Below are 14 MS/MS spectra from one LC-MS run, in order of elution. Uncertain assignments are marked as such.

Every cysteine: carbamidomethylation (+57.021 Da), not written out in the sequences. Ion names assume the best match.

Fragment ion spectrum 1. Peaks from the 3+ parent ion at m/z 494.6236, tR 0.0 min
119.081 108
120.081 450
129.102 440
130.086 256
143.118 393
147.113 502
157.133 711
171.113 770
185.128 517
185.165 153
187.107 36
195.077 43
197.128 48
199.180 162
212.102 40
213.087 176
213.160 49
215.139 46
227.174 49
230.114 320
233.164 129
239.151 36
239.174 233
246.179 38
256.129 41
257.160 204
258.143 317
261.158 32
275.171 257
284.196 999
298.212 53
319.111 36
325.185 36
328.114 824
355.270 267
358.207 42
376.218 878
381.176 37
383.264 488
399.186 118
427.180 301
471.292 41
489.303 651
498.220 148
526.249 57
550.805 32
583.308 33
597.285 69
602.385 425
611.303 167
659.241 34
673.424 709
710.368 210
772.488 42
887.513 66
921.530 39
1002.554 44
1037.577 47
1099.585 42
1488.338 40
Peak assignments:
147.11: y1
275.17: y2
376.22: y3
489.30: y4
602.39: y5
673.42: y6
772.49: y7
887.51: y8
1002.55: y9
1099.59: y10
171.11: b2
284.20: b3
383.26: b4
710.37: b7
129.10: y1-H2O
130.09: y1-NH3
257.16: y2-H2O
258.14: y2-NH3
358.21: y3-H2O
471.29: y4-H2O
143.12: a2
355.27: a4
157.13: AL-CO internal
185.13: AL internal
185.17: LV-CO internal
197.13: VP internal
199.18: LI-CO internal
212.10: TQ-H2O internal
213.09: PD internal
213.16: LV internal
215.14: IT internal
227.17: LI internal
230.11: TQ internal
298.21: ALI internal
328.11: PDD internal
427.18: VPDD internal
498.22: PDDVA internal
611.30: PDDVAL internal
Potential peptides:
1) VALVPDDVALITQK - 0.60
2) VALVPDDVALLTQK - 0.40

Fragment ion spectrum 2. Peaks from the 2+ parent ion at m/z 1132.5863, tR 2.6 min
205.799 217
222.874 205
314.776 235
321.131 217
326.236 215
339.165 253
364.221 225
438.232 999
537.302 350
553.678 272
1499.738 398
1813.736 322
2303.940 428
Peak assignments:
1499.74: y13
339.17: b4
438.23: b5
537.30: b6
Potential peptides:
1) (pyro)-QGGIVVIDPNLVTPTKEDEEK - 0.60

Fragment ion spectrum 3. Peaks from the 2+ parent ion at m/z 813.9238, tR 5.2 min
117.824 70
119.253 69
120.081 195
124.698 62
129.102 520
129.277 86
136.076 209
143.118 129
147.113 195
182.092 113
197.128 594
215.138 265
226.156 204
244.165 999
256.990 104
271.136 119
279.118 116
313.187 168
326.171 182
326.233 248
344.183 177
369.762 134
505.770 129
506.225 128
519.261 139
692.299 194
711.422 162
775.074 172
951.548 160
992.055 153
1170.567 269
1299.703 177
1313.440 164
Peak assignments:
147.11: y1
244.17: y2
1170.57: y10
215.14: b2
344.18: b3
129.10: y1-H2O
226.16: y2-H2O
197.13: b2-H2O
326.17: b3-H2O
120.08: imm. F
Potential peptides:
1) LTEIDGFHIDIEPK - 0.90
PTMs: none; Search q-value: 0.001; Order taken from the database: L1-T2, D5-E12

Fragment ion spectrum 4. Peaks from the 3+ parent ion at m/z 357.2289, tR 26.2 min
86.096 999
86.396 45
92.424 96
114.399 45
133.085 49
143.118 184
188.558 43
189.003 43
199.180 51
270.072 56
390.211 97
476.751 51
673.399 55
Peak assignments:
390.21: y3
673.40: y6
143.12: a2
86.10: imm. L/I
Potential peptides:
1) GLLIGILTNR - 0.60

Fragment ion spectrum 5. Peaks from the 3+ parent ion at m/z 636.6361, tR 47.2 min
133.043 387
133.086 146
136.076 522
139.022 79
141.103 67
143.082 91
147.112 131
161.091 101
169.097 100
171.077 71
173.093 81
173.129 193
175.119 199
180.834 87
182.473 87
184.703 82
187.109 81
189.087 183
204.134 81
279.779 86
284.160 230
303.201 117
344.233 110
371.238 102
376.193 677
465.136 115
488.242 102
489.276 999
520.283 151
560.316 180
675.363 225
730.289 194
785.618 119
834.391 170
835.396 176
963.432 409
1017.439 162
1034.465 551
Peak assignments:
175.12: y1
376.19: y3
489.28: y4
560.32: y5
834.39: y7
963.43: y8
1034.47: y9
189.09: b2
488.24: b5
1017.44: y9-NH3
171.08: b2-H2O
284.16: b3-H2O
161.09: a2
133.04: imm. C(cam)
835.40: y7 isotope
Potential peptides:
1) STLADCLIAECNAISNR - 0.99
PTMs: only the fixed ones; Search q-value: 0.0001; Protein: Elongation factor 4 (lepA, Q9ZM93); Order taken from the database: S1-T2, L3-D5, C6-I8, C11-N12, S15-N16

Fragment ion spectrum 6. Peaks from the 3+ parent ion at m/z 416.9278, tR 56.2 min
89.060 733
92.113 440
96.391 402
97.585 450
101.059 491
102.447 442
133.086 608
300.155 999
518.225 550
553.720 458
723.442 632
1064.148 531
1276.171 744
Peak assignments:
723.44: y7
300.16: b3
Potential peptides:
1) IADLIAAALHLK - 0.60

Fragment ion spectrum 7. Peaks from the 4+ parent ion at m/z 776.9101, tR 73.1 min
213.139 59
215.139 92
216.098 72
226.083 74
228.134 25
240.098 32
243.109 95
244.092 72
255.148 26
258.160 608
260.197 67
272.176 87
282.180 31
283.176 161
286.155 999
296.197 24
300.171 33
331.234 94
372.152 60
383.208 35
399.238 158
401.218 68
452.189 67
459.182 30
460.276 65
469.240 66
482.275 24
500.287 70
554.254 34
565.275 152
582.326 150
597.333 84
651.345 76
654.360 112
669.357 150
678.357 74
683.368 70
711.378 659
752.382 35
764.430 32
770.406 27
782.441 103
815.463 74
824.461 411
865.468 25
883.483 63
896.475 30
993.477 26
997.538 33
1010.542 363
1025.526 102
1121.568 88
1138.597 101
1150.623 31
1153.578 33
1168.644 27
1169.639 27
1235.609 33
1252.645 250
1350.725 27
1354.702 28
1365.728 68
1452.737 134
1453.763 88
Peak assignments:
260.20: y2
331.23: y3
460.28: y4
711.38: y7
824.46: y8
1010.54: y9
1138.60: y10
1252.65: y11
1365.73: y12
683.37: y12 2+
286.16: b2
399.24: b3
500.29: b4
597.33: b5
654.36: b6
1168.64: b11
1121.57: y10-NH3
1235.61: y11-NH3
1153.58: y21-NH3 2+
482.28: b4-H2O
1150.62: b11-H2O
258.16: a2
215.14: LT internal
216.10: QS internal
226.08: NE-H2O internal
228.13: IN internal
243.11: NQ internal
244.09: NE internal
272.18: WL-CO internal
283.18: PGK internal
300.17: WL internal
372.15: NEQ internal
383.21: WLT-H2O internal
401.22: WLT internal
459.18: NEQS internal
469.24: PGKGE internal
582.33: PGKGEL internal
1169.64: b11 isotope
Potential peptides:
1) VWLTPGKGELSINEQSLNQWLGGHEAIK - 0.99
PTMs: none; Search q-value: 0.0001; Protein: Small ribosomal subunit protein uS9 (rpsI, P66637); Order taken from the database: V1-W2, K7-S11, I12-S16, G22-H24, I27-K28

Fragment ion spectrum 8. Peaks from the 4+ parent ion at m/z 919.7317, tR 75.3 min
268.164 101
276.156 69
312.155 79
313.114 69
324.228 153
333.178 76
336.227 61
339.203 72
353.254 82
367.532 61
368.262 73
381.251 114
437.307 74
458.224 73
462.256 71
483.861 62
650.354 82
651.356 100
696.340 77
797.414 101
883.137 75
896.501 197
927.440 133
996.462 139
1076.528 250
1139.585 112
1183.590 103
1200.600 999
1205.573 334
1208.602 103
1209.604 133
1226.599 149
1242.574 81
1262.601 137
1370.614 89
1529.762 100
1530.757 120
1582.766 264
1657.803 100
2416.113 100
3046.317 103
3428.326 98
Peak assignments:
276.16: y2
462.26: y4
1200.60: y10
1529.76: y13
1657.80: y14
650.35: b7
896.50: b9
1139.59: b11
1226.60: b12
1582.77: b16
1183.59: y10-NH3
1208.60: b12-H2O
1209.60: b12-NH3
268.16: GPI internal
324.23: PII internal
339.20: AGPI internal
381.25: GPII internal
458.22: LQDT internal
1530.76: y13 isotope
Potential peptides:
1) VIGATAHFVNESLDAGPIILQDTLPINHNYSVEK - 0.45
2) VIGATAHFVNESLDAGPIIIQDTLPINHNYSVEK - 0.45

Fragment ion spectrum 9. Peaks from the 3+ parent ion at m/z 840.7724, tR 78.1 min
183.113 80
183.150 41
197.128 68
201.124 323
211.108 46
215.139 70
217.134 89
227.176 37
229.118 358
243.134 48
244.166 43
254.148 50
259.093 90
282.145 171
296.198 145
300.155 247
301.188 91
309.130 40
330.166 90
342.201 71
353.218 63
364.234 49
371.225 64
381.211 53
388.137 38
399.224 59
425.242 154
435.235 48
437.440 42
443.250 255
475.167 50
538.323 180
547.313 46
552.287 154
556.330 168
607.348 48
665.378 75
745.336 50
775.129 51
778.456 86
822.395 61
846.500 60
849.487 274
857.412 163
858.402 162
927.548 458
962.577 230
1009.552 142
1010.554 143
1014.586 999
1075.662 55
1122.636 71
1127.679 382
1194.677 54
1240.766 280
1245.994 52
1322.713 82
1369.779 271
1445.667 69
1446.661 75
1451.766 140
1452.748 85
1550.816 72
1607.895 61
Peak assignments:
435.24: y3
1009.55: y8
1122.64: y9
1322.71: y11
1451.77: y12
1550.82: y13
229.12: b2
300.16: b3
399.22: b4
211.11: b2-H2O
282.15: b3-H2O
381.21: b4-H2O
201.12: a2
1010.55: y8 isotope
Potential peptides:
1) EVAVLGGGDTAVEEAIYLANICKK - 0.90
PTMs: only the fixed ones; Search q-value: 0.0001; Protein: Thioredoxin reductase (trxB, P56431); Order taken from the database: E1-V2, L5-A11, E14-A15, Y17-I21, C22-K24

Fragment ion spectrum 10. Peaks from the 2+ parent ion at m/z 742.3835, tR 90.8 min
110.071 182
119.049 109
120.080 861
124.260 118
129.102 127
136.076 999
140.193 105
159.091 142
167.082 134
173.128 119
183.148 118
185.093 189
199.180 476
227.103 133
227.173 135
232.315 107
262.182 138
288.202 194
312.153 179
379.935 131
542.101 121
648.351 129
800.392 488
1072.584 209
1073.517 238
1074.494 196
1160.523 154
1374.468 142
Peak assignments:
800.39: y6
1073.52: y8
1160.52: y9
227.17: b2
199.18: a2
167.08: PS-H2O internal
185.09: PS internal
120.08: imm. F
136.08: imm. Y
159.09: imm. W
Potential peptides:
1) ILPSSWYDSLFR - 0.90
PTMs: none; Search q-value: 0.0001; Protein: Probable short-chain type dehydrogenase/reductase VdlC (vdlC, O05730); Order taken from the database: S5-W6, Y7-R12

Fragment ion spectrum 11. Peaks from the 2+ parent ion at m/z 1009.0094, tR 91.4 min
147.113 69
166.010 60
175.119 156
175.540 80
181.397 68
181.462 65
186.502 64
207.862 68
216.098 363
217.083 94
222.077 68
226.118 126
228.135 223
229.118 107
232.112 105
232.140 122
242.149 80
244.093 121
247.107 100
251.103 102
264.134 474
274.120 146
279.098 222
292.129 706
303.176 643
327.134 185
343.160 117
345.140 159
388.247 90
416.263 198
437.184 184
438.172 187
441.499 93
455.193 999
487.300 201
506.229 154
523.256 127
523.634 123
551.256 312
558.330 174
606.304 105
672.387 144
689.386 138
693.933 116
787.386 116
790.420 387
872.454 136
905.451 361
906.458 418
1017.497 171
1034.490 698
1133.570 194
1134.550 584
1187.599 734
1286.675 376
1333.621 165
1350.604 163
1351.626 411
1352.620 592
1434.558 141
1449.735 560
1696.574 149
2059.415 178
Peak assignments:
147.11: y1
672.39: y6
872.45: y8
1187.60: y11
1286.68: y12
1449.74: y13
292.13: b2
455.19: b3
274.12: b2-H2O
437.18: b3-H2O
551.26: b4-NH3
264.13: a2
242.15: AGL internal
Potential peptides:
1) QYYIYVSEVAEHFAGLK - 0.99
PTMs: none; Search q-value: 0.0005; Protein: Heme oxygenase HugZ (hugZ, O25087); Order taken from the database: Q1-Y2, S7-V9, A10-E11, H12-L16
Further peaks fit a co-eluting peptide: YDVQVAIHTDTLNEAGCVEDTMAAIAGR, charge 3, m/z 1007.48; its peaks: y1 175.12, y2 232.14, b2 279.10, y3 303.18, y4 416.26, y5 487.30, y8 790.42, y9 905.45, y10 1034.49

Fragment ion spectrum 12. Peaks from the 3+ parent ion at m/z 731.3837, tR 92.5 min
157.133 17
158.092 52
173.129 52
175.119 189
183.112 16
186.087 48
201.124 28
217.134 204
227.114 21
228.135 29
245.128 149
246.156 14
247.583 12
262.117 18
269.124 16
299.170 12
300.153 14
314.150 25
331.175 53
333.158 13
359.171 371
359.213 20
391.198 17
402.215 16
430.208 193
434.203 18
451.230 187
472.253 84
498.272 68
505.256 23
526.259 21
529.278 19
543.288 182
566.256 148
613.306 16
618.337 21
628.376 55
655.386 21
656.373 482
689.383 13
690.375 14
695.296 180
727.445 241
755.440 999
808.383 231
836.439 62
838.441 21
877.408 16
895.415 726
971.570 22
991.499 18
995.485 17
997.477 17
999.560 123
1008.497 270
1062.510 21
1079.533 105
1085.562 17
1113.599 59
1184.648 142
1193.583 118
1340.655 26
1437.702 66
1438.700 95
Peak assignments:
175.12: y1
451.23: y3
566.26: y4
695.30: y5
808.38: y6
895.42: y7
1008.50: y8
1079.53: y9
1193.58: y10
1340.66: y11
1437.70: y12
472.25: b4
543.29: b5
656.37: b6
755.44: b7
999.56: b9
1113.60: b10
1184.65: b11
158.09: y1-NH3
434.20: y3-NH3
877.41: y7-H2O
1062.51: y9-NH3
227.11: b2-NH3
526.26: b5-NH3
628.38: a6
727.45: a7
971.57: a9
173.13: LS-CO internal
183.11: LS-H2O internal
186.09: NA internal
201.12: LS internal
217.13: PF-CO internal
245.13: PF internal
262.12: FN internal
299.17: NAL internal
300.15: IDA internal
333.16: FNA internal
359.17: PFN internal
430.21: PFNA internal
1438.70: y12 isotope
Potential peptides:
1) SRIDAIVPFNALSLEDFER - 0.99
PTMs: none; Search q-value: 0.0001; Order taken from the database: S1-D4, F17-E18

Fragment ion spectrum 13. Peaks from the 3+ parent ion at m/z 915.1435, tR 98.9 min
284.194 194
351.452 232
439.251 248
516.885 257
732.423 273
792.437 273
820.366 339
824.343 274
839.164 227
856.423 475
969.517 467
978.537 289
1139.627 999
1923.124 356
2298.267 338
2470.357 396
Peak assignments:
856.42: b8
969.52: b9
1139.63: b11
Potential peptides:
1) YISANHAVLVAPVLELFSHEYNEK - 0.60

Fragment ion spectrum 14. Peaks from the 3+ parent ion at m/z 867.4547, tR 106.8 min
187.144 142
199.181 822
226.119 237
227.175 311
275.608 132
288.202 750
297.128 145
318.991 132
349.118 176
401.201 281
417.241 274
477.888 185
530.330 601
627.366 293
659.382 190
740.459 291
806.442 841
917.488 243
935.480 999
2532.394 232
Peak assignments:
288.20: y2
417.24: y3
530.33: y4
659.38: y5
806.44: y6
935.48: y7
227.18: b2
627.37: b6
740.46: b7
917.49: y7-H2O
199.18: a2
226.12: PQ internal
401.20: LTGE internal
Potential peptides:
1) LLLTGELPQNQEESLEFELELR - 0.90
PTMs: none; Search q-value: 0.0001; Protein: Citrate synthase (F7218_03340, A0A7K1NZP7); Order taken from the database: L3-E6, P8-L15, L21-R22

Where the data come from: Experimental condition: organism: Helicobacter pylori. Digestion of the proteins employed trypsin.